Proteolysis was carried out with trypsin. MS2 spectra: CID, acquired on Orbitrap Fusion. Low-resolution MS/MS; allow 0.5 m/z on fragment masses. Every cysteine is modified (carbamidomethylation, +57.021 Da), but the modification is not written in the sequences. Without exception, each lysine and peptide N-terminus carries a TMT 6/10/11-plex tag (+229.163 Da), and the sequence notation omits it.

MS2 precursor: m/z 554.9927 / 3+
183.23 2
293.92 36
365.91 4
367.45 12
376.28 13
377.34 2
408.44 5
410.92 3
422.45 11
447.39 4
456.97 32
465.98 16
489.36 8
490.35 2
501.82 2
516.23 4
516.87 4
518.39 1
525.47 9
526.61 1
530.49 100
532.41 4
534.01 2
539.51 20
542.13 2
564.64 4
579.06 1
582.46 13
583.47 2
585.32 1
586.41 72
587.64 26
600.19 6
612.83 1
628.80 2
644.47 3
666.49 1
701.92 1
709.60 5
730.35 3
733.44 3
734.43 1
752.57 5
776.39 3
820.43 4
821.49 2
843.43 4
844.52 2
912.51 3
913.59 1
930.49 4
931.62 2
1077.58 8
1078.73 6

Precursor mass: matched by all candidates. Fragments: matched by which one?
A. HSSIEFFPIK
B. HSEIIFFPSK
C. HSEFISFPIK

C, which is HSEFISFPIK. b and y ions matched to peaks: 12 for A, 4 for B and 18 for C.

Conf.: almost certain, 99%
Peak labels: y3^2 = 293.92 | b4^2 = 365.91 | y4^2 = 367.45 | y1 = 376.28 | y1+i = 377.34 | y5^2 = 410.92 | b5^2 = 422.45 | b6-18^2 = 456.97 | b6^2 = 465.98 | y2 = 489.36 | y2+i = 490.35 | b7-18^2 = 530.49 | b7^2 = 539.51 | y3 = 586.41 | b9^2 = 644.47 | b4 = 730.35 | y4 = 733.44 | y4+i = 734.43 | y5 = 820.43 | y5+i = 821.49 | b5 = 843.43 | b5+i = 844.52 | b6-18 = 912.51 | b6-18+i = 913.59 | b6 = 930.49 | b6+i = 931.62 | b7 = 1077.58 | b7+i = 1078.73